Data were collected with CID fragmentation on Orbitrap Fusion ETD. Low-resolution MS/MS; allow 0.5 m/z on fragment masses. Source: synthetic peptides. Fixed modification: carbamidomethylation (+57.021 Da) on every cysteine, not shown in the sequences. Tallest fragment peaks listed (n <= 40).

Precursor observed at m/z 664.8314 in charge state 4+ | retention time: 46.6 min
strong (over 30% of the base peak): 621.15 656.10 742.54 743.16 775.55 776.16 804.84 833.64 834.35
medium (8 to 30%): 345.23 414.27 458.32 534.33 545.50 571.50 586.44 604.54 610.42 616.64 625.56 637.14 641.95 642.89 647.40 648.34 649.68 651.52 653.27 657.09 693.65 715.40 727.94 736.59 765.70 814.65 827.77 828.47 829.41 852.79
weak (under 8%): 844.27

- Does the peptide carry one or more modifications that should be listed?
  No modification to report.

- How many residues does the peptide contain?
  The peptide has 24 residues.

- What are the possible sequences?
  TGSSVFDYIHPGDHSEVLEQLGLR
Confidence in the match: almost certain

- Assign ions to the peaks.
  345.23 y3, 414.27 b5-H2O, 458.32 y4, 586.44 y5, 693.65 y18+++, 715.40 y6, 742.54 y19+++, 775.55 y14++, 804.84 y21+++, 828.47 y7, 833.64 y22+++, 844.27 y15++

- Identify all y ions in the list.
  y3, y4, y5, y6, y7, y14, y15, y18, y19, y21 and y22.

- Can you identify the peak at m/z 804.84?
  The signal at m/z 804.84 corresponds to y21+++, namely the last 21 residues (SVFDYIHPGDHSEVLEQLGLR), charge 3+.